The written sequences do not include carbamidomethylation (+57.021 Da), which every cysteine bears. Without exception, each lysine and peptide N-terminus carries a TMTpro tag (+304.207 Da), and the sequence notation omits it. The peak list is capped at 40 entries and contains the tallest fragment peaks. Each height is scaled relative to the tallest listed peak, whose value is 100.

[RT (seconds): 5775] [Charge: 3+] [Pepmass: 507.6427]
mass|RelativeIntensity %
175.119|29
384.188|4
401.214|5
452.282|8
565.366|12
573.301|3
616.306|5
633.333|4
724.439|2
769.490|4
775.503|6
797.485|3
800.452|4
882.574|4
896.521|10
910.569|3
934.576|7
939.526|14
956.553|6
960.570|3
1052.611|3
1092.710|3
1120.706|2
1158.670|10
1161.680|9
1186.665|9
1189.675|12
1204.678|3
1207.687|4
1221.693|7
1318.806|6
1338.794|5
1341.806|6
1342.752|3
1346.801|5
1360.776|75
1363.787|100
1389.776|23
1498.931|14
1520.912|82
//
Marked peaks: none
Sequence: no reliable match
Neutral mass: 1519.906 Da

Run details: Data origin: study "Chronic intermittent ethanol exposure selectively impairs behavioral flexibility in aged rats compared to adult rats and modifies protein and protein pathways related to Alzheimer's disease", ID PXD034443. The biological material was derived from Rattus norvegicus. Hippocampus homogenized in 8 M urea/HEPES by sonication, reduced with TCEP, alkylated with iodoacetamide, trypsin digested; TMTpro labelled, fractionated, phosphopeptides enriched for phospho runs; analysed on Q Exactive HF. Experimental condition: material: hippocampus; time: aged (70 weeks old at start); tmt mix: ethanol gavage and water gavage rats; fraction: 23. Proteolysis: trypsin. The measurements were made on Q Exactive HF.